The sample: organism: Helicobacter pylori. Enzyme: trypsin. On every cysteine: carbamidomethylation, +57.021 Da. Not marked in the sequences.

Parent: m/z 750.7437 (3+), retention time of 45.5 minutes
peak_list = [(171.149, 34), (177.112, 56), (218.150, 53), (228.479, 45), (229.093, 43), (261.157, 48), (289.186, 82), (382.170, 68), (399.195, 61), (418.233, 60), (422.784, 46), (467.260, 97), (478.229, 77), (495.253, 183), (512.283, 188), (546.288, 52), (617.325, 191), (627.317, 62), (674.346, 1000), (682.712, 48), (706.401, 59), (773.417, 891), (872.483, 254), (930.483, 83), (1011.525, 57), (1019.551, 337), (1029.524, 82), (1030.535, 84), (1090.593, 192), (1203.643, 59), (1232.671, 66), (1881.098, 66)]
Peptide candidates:
1. GLNNIYTATVLAFVVGAQEAAK [secure, 99%]
Molecular formula: C102H164N26O31; Calculated monoisotopic mass: 2249.2056 Da; Cleavages seen: 12 of 21; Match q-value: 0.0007; Residues the ladder does not order: G1-N4, Y6-L11, A21-K22
Matched peaks:
218.150  y2
229.093  int. NN
289.186  y3
382.170  b4-NH3
399.195  b4
418.233  y4
495.253  b5-NH3
512.283  b5
546.288  y5
617.325  y6
674.346  y7
773.417  y8
872.483  y9
1019.551  y10
1090.593  y11